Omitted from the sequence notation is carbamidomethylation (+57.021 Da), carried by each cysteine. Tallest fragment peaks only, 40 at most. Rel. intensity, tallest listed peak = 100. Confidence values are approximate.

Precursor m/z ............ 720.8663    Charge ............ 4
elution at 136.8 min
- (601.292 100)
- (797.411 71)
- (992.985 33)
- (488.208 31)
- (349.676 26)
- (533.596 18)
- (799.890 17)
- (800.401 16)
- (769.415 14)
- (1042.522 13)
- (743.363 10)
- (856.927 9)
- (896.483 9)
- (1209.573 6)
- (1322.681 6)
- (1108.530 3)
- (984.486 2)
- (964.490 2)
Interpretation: RTDDLPVVGSQNLYLTGHDEVHSISK
Est. probability: 0.45
Other possibilities: RTDDLPVVGSQNLYLTGHDEVHSLSK, 0.45
Explained peaks, taking the likeliest candidate: 1108.530 is y10, 1209.573 is y11, 1322.681 is y12, 743.363 is y13^2, 856.927 is y15^2, 964.490 is y17^2, 992.985 is y18^2, 1042.522 is y19^2, 488.208 is b4, 601.292 is b5, 349.676 is b6^2, 797.411 is b7, 896.483 is b8, 984.486 is y18-17^2, 769.415 is a7

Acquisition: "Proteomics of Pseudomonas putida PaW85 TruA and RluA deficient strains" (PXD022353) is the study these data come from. In terms of species, the sample is from Pseudomonas putida KT2440. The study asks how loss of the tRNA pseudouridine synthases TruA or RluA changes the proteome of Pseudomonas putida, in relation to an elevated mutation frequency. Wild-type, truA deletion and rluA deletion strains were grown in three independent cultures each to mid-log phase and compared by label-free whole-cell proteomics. Conditions of this sample: strain: PaW85 (KT2440 isogenic); material: whole cells; genotype: rluA deletion; medium: M9 glucose + casamino acids; time: mid-log phase. The digest was prepared with trypsin. Data acquired on LTQ Orbitrap XL.